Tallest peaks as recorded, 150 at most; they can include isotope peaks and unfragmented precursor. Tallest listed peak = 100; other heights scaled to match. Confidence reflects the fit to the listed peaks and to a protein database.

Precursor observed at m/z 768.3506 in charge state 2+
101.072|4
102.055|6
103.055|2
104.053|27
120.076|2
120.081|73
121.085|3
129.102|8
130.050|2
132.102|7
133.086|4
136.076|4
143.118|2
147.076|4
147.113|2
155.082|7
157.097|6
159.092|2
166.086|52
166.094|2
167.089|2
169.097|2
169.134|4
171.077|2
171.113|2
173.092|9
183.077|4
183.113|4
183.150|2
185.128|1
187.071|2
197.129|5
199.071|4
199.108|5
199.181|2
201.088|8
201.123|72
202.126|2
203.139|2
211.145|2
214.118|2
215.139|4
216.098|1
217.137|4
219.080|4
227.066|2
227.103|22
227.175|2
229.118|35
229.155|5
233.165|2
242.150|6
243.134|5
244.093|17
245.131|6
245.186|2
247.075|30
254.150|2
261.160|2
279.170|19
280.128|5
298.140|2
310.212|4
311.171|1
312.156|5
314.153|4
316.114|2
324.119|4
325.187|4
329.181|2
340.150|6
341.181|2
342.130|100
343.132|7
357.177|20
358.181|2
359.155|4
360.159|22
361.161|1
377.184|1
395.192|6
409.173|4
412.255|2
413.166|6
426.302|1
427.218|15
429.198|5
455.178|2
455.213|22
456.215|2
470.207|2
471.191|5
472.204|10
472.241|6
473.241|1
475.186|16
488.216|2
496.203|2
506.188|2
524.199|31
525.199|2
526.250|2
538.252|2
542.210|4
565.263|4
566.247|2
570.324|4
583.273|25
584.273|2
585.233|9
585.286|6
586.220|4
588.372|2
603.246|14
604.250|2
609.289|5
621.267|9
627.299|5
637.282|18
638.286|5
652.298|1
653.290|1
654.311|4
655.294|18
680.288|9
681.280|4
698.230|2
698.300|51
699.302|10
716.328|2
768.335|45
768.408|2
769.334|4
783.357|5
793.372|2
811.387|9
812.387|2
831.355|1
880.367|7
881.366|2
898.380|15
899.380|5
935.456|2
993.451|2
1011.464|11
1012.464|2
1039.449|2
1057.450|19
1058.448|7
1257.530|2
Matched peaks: 342.130 is internal PED, 120.081 is imm. F, 166.086 is y1+, 698.300 is internal PEDIQD, 524.199 is b5-H2O+, 104.053 is imm. M, 583.273 is internal PEDIQ, 455.213 is internal PEDI, 360.159 is internal DLM, 357.177 is internal DIQ, 279.170 is y2+, 637.282 is b6-H2O+, 655.294 is b6+, 475.186 is internal DLMD, 898.380 is b8+, 1011.464 is b9+, 472.204 is internal DIQD, 699.302 is internal PEDIQD isotope, 173.092 is a2+, 201.088 is b2+, 343.132 is internal PED isotope, 880.367 is b8-H2O+, 413.166 is internal APED, 102.055 is a1+, 280.128 is b3-H2O+, 627.299 is a6+, 899.380 is b8+ isotope, 638.286 is b6-H2O+ isotope, 783.357 is b7+, 183.077 is b2-H2O+, 409.173 is b4-H2O+, 542.210 is b5+, 324.119 is internal PED-H2O, 101.072 is imm. Q, 121.085 is imm. F isotope, 1012.464 is b9+ isotope, 993.451 is b9-H2O+, 525.199 is b5-H2O+ isotope, 488.216 is internal QDLM, 1257.530 is b11+, 456.215 is internal PEDI isotope, 298.140 is b3+, 584.273 is internal PEDIQ isotope, 261.160 is y2-H2O+, 358.181 is internal DIQ isotope, 167.089 is y1+ isotope, 881.366 is b8-H2O+ isotope, 361.161 is internal DLM isotope, 473.241 is internal LMDI
Top candidate: EAPEDIQDLMDIF [0.99]
Elemental formula: C67H102N14O25S
Calculated mass: 1534.6861 Da
Intensity explained: 53%
Backbone bonds with an ion: 9 of 12
Protein's organism: Homo sapiens
Measured neutral mass: 1534.687 Da
Residues whose order the peaks leave open: E1-A2, E4-D5, M10-D11

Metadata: Sample species: Homo sapiens. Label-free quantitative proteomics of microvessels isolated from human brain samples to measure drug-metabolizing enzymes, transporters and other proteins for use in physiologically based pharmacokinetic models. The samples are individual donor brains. Sample conditions: material: brain microvessels; extract: tryptic peptides (FASP). Digestion enzyme: trypsin. Spectra were recorded on Q Exactive HF using HCD fragmentation.